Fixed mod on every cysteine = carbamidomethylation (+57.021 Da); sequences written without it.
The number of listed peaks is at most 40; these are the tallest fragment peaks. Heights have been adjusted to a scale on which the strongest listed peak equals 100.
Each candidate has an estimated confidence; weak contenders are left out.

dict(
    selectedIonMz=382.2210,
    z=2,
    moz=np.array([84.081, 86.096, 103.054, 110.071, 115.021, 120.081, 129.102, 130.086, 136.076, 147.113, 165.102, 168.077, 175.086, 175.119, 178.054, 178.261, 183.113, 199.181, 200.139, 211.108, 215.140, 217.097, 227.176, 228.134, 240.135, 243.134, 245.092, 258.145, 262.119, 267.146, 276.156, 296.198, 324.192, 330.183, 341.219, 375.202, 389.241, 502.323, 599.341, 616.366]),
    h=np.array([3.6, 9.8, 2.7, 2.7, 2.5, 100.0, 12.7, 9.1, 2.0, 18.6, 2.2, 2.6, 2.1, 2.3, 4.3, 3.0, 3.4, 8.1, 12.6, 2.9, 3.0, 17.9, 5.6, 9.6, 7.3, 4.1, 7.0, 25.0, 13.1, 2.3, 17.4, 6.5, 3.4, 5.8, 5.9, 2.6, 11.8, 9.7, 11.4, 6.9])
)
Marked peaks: y1 +K (147.11); y2 +E (276.16); y3 +I (389.24); y4 +I (502.32); y6 +GG (616.37); b3 +FGG (262.12); b4 +I (375.20); y1-H2O (129.10); y1-NH3 (130.09); y2-H2O (258.15); y6-NH3 (599.34); internal II-CO (199.18); internal IE-CO (215.14); internal II (227.18); internal GGI (228.13); internal IE (243.13); internal GGII (341.22); K-NH3 immonium (84.08); L/I immonium (86.10); F immonium (120.08)
Interpretation: FGGIIEK, 98%
Chemical formula: C36H58N8O10; Error: -0.2 ppm; Matched intensity: 75%; Backbone bonds with an ion: 5 of 6; Residues the ladder does not order: none

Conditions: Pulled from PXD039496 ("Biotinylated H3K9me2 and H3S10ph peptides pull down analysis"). In terms of species, the sample is from Mus musculus. Sample conditions: strain: EGFP-SSC cell line; material: spermatogonial stem cell lysate; time: 48 h differentiation co-culture; extract: biotin-streptavidin peptide pull-down, on-bead digest. Enzyme used for proteolysis: trypsin. MS/MS acquired on Orbitrap Fusion Lumos. Charge deconvolution was applied to those fragments whose charge was readable.